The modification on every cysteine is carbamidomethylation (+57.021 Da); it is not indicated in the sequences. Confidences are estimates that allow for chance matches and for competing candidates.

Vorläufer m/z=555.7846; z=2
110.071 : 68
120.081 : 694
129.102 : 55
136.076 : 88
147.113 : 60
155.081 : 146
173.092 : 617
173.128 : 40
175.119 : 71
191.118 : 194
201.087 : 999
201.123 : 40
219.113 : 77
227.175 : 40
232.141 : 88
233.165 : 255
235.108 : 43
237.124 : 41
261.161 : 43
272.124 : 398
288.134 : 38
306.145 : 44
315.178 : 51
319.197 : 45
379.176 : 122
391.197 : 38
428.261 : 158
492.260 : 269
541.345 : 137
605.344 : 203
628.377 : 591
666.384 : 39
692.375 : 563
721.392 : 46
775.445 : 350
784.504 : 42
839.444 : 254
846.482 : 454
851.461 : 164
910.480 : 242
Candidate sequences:
1. AEAFSLIM[+15.9949]GR, probability 99%
Modifications: oxidation on M8
Elemental formula: C48H79N13O15S
Calculated monoisotopic mass: 1109.5539 Da
Neutral mass: 1109.555 Da
Peak labels: F immonium 120.08 | a2 173.09 | int SL-CO 173.13 | y1 175.12 | int AF-CO 191.12 | b2 201.09 | int SL 201.12 | int AF 219.11 | int LI 227.18 | y2 232.14 | int FS 235.11 | b3 272.12 | int AFS-H2O 288.13 | int AFS 306.15 | y3-CH4SO 315.18 | y3 379.18 | y4-CH4SO 428.26 | y4 492.26 | y5-CH4SO 541.35 | y5 605.34 | y6-CH4SO 628.38 | y6 692.38 | y7-CH4SO 775.45 | y7 839.44 | y8-CH4SO 846.48 | y8 910.48

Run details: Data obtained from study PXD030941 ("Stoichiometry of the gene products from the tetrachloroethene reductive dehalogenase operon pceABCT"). Species sampled: Dehalobacter restrictus. Cleaved with trypsin. Acquisition details: instrument Orbitrap Exploris 480, fragmentation HCD.